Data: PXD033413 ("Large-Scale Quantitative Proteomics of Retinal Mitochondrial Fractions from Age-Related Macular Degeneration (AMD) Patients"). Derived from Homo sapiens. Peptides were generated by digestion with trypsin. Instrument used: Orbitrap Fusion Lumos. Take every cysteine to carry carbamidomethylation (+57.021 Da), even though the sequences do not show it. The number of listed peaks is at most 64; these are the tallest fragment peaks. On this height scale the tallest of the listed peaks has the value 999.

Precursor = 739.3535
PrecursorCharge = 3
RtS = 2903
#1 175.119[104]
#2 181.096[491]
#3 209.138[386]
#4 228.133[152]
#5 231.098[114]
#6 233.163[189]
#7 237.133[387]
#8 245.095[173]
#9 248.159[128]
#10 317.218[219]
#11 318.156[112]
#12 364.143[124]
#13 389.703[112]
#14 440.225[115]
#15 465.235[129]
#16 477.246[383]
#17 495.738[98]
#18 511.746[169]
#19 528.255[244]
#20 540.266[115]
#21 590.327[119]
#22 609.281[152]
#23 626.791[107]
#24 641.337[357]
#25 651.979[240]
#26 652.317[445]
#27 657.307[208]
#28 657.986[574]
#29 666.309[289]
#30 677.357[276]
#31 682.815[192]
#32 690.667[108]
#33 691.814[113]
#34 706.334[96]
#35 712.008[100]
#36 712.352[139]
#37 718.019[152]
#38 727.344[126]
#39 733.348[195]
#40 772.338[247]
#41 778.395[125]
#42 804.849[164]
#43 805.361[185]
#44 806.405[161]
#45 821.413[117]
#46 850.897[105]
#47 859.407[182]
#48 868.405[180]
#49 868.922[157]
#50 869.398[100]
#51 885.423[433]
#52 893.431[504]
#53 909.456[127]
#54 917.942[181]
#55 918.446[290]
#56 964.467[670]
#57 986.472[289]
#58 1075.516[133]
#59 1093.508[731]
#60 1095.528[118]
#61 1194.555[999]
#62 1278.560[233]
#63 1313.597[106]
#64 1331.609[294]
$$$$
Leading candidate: M(+15.99)PHVQYIHTEASESLCGLK
How sure: very strong, 99%
Close rivals: -
Modified residues: oxidation on M1 | Molecular formula: C95H150N26O31S2 | Monoisotopic mass: 2215.0402 Da | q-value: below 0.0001 | Protein's organism: Homo sapiens | Precursor neutral mass: 2215.039 Da | Order not shown by the fragments: M1-P2, G17-K19
Assignments: y3 at 317.218, y4 at 477.246, y5 at 590.327, y6 at 677.357, y7 at 806.405, y8 at 893.431, y9 at 964.467, y10 at 1093.508, y11 at 1194.555, y12 at 1331.609, y12++ at 666.309, y15++ at 868.405, y16++ at 917.942, y17++ at 986.472, y17+++ at 657.986, b2 at 245.095, b5 at 609.281, b6 at 772.338, b7 at 885.423, b8++ at 511.746, b10++ at 626.791, y10-H2O at 1075.516, y12-H2O at 1313.597, y12-H2O++ at 657.307, y15-H2O++ at 859.407, b2-CH4SO at 181.096, b3-CH4SO at 318.156, b3-H2O at 364.143, b14-H2O++ at 804.849, precursor-CH4SO+++ at 718.019, precursor-H2O+++ at 733.348, int HV-CO at 209.138, int VQ at 228.133, int HV at 237.133, int HVQY at 528.255, y16++ M+1 at 918.446